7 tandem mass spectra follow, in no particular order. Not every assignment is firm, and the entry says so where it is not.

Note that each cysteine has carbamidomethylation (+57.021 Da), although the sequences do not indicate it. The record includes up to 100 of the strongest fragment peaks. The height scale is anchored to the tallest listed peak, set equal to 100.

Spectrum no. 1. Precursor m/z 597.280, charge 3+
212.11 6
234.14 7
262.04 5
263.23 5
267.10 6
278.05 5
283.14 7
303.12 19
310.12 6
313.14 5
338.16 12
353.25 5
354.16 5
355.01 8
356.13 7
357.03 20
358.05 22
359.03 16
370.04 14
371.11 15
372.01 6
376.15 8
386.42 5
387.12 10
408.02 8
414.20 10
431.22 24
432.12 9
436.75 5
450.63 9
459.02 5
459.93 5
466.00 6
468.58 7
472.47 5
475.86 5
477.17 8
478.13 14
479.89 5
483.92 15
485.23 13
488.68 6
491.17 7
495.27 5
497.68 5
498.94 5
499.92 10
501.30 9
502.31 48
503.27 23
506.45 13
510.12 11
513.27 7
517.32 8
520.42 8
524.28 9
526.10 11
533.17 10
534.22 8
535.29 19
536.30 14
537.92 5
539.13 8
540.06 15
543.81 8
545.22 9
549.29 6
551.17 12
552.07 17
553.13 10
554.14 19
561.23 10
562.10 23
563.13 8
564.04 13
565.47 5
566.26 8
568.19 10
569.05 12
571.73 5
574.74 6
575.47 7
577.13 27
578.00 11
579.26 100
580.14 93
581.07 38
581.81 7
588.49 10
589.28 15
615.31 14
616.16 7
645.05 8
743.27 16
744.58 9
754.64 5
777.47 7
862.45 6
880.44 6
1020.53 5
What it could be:
1) NQDM[Oxidation]SGQQAAQLAQQR, 90%
Protein match: Methylcytosine dioxygenase TET2 (TET2, Q6N021); Species: Homo sapiens
Assignments:
m/z 579.26: b11-H2O(2+)
m/z 502.31: y4
m/z 431.22: y3
m/z 358.05: b3
m/z 303.12: y2
m/z 743.27: y6
m/z 615.31: y5
m/z 485.23: y4-NH3
m/z 414.20: y3-NH3
m/z 588.49: b11(2+)
m/z 432.12: y3 13C
m/z 524.28: b10(2+)
m/z 744.58: b14(2+)
m/z 616.16: y5 13C
m/z 488.68: b9(2+)

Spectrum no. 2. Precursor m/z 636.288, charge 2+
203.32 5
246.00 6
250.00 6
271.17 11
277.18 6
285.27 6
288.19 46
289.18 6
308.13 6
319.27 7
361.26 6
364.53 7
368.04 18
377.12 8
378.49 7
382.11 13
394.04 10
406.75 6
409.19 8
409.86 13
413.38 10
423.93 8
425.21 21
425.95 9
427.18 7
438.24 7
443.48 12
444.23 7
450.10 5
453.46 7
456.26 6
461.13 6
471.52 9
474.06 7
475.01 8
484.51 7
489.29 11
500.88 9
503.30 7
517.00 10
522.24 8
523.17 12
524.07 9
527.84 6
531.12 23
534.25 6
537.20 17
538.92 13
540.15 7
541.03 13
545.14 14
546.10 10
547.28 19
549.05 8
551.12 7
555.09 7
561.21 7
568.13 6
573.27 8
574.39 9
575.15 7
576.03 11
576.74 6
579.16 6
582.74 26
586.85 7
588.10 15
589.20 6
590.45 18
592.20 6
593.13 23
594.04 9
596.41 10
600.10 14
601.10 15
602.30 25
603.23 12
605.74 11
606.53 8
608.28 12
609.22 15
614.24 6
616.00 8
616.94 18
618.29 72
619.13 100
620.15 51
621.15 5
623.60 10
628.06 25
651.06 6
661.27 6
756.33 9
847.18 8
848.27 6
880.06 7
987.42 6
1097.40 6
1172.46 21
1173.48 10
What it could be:
1) M[Oxidation]ETPQEDHLR, 90%
Protein match: CD83 antigen (CD83, Q01151); Species: Homo sapiens
Assignments:
m/z 288.19: y2
m/z 425.21: y3
m/z 523.17: y4-NH3
m/z 271.17: y2-NH3
m/z 475.01: b4
m/z 847.18: b7
m/z 522.24: y4-H2O
m/z 1097.40: b9
m/z 277.18: b2

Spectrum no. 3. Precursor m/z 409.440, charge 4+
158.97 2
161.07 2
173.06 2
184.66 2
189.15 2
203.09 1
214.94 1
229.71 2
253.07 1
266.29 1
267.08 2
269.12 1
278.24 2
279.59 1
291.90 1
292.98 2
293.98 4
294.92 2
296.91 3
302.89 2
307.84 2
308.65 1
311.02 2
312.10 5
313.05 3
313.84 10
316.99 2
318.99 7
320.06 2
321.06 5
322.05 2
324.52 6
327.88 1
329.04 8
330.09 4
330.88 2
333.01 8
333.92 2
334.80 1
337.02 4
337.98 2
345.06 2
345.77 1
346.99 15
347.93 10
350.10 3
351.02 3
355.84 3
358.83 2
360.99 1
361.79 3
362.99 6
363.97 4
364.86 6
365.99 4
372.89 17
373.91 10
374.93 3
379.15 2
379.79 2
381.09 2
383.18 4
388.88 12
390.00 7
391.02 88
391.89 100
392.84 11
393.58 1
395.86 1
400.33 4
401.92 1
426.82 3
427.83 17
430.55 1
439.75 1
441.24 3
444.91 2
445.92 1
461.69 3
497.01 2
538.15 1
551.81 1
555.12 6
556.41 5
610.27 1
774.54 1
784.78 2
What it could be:
1) SRADAGHAGVSANM[Oxidation]M[Oxidation]K, 90%
Protein match: Spindlin-1 (SPIN1, Q9Y657); Species: Homo sapiens
Assignments:
m/z 313.84: y5(2+)
m/z 555.12: y4
m/z 441.24: y3

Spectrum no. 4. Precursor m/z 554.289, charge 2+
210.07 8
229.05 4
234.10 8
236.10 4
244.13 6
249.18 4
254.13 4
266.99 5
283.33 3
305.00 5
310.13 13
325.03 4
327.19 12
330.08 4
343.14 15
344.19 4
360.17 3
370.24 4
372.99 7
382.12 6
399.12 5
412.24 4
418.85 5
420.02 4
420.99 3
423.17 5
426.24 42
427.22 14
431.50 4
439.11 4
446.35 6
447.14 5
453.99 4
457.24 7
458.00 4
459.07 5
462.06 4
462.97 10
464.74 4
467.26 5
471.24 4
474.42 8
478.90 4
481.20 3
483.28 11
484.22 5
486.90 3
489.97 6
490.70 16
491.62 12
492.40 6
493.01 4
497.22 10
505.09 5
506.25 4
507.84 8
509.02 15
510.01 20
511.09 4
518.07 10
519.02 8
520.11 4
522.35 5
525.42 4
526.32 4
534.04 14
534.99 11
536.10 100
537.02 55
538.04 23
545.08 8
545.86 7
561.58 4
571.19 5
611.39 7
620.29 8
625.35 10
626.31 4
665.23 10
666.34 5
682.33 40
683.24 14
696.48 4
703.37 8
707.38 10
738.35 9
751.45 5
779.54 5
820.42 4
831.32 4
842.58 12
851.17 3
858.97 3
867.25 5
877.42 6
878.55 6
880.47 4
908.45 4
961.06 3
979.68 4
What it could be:
1) GAPWAQAPPGR, 99%
Protein match: Ras-associating and dilute domain-containing protein (RADIL, Q96JH8); Species: Homo sapiens
Assignments:
m/z 426.24: y4
m/z 682.33: b7
m/z 683.24: b7 13C
m/z 427.22: y4 13C
m/z 483.28: b5
m/z 625.35: y6
m/z 665.23: b7-NH3
m/z 497.22: y5
m/z 666.34: b7-NH3 13C
m/z 626.31: y6 13C
m/z 412.24: b4

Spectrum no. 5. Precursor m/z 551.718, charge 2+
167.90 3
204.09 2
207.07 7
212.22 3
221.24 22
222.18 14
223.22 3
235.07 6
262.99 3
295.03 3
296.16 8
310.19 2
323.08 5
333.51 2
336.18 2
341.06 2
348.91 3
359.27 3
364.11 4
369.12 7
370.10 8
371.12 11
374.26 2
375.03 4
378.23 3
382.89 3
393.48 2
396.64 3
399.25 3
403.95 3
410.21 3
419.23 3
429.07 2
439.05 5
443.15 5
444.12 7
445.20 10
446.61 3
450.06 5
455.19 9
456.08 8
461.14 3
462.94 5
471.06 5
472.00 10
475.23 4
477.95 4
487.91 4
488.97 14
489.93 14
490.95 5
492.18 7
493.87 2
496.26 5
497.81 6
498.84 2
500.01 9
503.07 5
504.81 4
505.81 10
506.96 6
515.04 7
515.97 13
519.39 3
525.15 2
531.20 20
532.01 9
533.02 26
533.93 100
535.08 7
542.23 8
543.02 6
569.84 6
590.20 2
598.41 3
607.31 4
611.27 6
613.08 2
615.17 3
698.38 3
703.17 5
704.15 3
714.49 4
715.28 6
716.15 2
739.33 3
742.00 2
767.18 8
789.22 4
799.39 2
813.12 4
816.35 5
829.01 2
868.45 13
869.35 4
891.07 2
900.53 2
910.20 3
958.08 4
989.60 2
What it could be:
1) SFTCDQCGK, 90%
Protein match: Zinc finger and BTB domain-containing protein 24 (ZBTB24, O43167); Species: Homo sapiens
Assignments:
m/z 868.45: y7
m/z 767.18: y6
m/z 492.18: y4
m/z 207.07: a2
m/z 235.07: b2
m/z 611.27: b5
m/z 496.26: b4
m/z 869.35: y7 13C
m/z 364.11: y3
m/z 607.31: y5
m/z 739.33: b6
m/z 204.09: y2
m/z 336.18: b3

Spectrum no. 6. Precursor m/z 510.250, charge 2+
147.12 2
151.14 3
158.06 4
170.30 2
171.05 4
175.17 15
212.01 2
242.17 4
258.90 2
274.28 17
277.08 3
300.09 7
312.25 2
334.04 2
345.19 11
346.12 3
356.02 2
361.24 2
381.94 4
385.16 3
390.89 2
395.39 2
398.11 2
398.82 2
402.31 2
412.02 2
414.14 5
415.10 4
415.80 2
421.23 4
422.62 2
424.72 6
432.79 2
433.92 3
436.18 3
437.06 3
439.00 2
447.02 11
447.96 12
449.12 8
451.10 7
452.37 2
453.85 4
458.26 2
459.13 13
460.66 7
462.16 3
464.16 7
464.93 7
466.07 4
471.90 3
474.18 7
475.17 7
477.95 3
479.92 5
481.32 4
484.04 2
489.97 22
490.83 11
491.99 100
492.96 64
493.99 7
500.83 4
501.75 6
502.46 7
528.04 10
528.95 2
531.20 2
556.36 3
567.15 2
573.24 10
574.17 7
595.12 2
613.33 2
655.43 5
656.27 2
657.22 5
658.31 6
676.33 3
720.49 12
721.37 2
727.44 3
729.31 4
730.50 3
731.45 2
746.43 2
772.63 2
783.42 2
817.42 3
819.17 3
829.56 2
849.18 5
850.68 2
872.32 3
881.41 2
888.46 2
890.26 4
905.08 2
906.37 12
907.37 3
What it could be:
1) LGEM[Oxidation]NNAVR, 99%
Protein match: Centrosomal protein of 70 kDa (CEP70, Q8NHQ1); Species: Homo sapiens
Assignments:
m/z 274.28: y2
m/z 175.17: y1
m/z 459.13: y4
m/z 720.49: y6
m/z 906.37: y8
m/z 345.19: y3
m/z 447.02: b4
m/z 573.24: y5
m/z 300.09: b3
m/z 657.22: b6-H2O
m/z 171.05: b2
m/z 729.31: b7-NH3
m/z 158.06: y1-NH3
m/z 907.37: y8 13C
m/z 721.37: y6 13C

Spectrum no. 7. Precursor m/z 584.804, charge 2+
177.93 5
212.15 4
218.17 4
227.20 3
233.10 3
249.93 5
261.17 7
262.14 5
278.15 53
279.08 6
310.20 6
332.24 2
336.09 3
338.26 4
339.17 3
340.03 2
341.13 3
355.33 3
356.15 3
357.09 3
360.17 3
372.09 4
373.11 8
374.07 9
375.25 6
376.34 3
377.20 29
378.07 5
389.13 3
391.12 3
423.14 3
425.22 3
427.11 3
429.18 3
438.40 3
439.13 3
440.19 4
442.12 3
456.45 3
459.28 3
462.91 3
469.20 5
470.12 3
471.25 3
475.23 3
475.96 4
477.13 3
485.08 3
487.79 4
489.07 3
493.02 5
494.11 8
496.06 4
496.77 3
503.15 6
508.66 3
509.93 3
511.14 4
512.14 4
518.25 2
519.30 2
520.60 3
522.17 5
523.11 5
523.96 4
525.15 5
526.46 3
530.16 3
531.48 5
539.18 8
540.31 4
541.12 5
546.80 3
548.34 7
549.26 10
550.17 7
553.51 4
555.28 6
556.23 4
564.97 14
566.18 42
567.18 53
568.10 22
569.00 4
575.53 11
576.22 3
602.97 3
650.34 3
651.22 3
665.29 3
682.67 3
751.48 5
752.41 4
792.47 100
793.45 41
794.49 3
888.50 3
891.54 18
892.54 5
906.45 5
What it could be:
1) YNVPNSAIYK, 60%
Assignments:
m/z 792.47: y7
m/z 278.15: b2
m/z 793.45: y7 13C
m/z 377.20: b3
m/z 891.54: y8
m/z 575.53: precursor-H2O(2+)
m/z 261.17: b2-NH3
m/z 310.20: y2
m/z 892.54: y8 13C
m/z 378.07: b3 13C
m/z 360.17: b3-NH3

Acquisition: Biological source: Homo sapiens. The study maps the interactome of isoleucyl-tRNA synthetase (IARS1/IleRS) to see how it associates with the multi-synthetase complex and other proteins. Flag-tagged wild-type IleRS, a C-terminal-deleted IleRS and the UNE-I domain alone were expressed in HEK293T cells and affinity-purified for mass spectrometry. Conditions of this sample: strain: HEK293T; material: cells; extract: anti-Flag affinity purification eluate, in-gel tryptic digest. Proteins were proteolysed with trypsin. MS2 spectra: CID, acquired on Orbitrap Fusion Lumos. Fragments were measured at unit resolution, so match them within 0.5 m/z.